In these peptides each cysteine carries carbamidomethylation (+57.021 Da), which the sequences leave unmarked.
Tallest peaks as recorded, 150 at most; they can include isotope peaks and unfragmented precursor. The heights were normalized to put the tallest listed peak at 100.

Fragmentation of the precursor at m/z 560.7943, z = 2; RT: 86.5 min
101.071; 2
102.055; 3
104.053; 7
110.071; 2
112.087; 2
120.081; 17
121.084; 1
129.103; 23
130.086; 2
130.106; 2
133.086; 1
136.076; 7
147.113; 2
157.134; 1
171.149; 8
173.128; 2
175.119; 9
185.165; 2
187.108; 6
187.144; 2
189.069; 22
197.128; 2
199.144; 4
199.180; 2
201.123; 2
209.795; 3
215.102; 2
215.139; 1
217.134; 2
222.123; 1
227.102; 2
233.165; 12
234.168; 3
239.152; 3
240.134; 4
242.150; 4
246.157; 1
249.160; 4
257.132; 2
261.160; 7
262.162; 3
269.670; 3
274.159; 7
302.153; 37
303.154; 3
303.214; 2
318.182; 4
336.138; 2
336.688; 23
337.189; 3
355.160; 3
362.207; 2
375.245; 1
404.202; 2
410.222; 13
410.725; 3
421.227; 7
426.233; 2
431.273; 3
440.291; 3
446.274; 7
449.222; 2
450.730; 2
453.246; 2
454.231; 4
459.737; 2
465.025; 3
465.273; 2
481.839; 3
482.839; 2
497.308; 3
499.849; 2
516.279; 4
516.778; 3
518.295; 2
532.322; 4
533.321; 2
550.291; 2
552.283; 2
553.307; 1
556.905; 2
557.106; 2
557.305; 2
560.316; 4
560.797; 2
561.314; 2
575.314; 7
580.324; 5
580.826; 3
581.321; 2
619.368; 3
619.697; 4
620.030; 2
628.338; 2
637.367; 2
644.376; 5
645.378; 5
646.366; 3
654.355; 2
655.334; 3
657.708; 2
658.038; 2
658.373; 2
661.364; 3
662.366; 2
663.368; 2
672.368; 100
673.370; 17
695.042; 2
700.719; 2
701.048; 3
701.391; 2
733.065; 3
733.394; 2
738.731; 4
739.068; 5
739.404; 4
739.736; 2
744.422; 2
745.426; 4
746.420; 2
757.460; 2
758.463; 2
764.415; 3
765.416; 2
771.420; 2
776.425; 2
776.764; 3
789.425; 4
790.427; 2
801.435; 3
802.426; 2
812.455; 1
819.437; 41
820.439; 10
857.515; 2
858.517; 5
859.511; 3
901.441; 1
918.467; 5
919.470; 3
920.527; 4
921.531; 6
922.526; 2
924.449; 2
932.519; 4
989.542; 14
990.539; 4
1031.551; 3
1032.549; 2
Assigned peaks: y1 +R at 175.119, y2 +A at 246.157, y4 +SL at 446.274, y5 +E at 575.314, y6 +P at 672.368, y6^2+ at 336.688, y7 +F at 819.437, y7^2+ at 410.222, y8 +I at 932.519, y9 +G at 989.542, b2 +MG at 189.069, b3 +I at 302.153, b4 +F at 449.222, y5-H2O at 557.305, y6-H2O at 654.355, a3 at 274.159, a4 at 421.227, precursor-NH3^2+ at 552.283, precursor^2+ at 560.797, int SL-CO at 173.128, int SL at 201.123, int PE at 227.102, int IF-CO at 233.165, int IF at 261.160, int GIF at 318.182, imm E at 102.055, imm M at 104.053, imm R-NH3 at 112.087, imm F at 120.081, imm F M+1 at 121.084, int IF-CO M+1 at 234.168, int IF M+1 at 262.162, b3 M+1 at 303.154, y6^2+ M+1 at 337.189, y7^2+ M+1 at 410.725, y6 M+1 at 673.370, y7 M+1 at 820.439, y9 M+1 at 990.539
Sequence: MGIFPESLAR
Match confidence: 99%
Close rivals: none found
Modifications: none
Calculated monoisotopic mass: 1119.5747 Da
Bond coverage: 8 of 9
Source protein: Serine/threonine-protein kinase LATS1 (LATS1, O95835)
Protein positions: 797-806
Residues whose order the peaks leave open: S7-L8

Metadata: Derived from Homo sapiens. Proteins were cut into peptides with trypsin. Which fragmentation method? HCD.